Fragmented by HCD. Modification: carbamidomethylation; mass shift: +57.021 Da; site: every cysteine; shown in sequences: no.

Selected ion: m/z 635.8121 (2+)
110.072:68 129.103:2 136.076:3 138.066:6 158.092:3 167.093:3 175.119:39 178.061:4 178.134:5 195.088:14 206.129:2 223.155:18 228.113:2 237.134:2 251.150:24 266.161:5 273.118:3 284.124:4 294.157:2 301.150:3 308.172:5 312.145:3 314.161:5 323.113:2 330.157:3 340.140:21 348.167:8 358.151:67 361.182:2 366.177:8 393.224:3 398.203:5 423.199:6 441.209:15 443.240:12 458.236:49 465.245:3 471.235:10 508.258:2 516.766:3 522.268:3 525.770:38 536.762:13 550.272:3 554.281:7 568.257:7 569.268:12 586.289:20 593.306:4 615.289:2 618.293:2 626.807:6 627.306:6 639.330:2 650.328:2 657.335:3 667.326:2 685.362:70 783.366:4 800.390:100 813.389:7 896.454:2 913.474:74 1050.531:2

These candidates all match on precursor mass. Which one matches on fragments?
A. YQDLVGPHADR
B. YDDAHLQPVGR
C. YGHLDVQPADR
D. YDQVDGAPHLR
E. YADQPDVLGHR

YGHLDVQPADR, choice C.

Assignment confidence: 0.99
Explained peaks: 110.07 [immonium H] | 136.08 [immonium Y] | 158.09 [y1-NH3] | 167.09 [internal GH-CO] | 175.12 [y1] | 195.09 [internal GH] | 223.16 [internal HL-CO] | 251.15 [internal HL] | 273.12 [y2-NH3] | 284.12 [internal PAD] | 308.17 [internal GHL] | 330.16 [a3] | 340.14 [b3-H2O] | 358.15 [b3] | 361.18 [y3] | 366.18 [internal HLD] | 423.20 [internal GHLD] | 441.21 [y4-NH3] | 443.24 [a4] | 458.24 [y4] | 465.25 [internal HLDV] | 471.24 [b4] | 516.77 [y9-H2O^2] | 525.77 [y9^2] | 554.28 [y10^2] | 569.27 [y5-NH3] | 586.29 [y5] | 626.81 [precursor-H2O^2] | 627.31 [precursor-H2O^2 isotope] | 667.33 [b6-H2O] | 685.36 [y6] | 783.37 [y7-NH3] | 800.39 [y7] | 813.39 [b7] | 896.45 [y8-NH3] | 913.47 [y8] | 1050.53 [y9]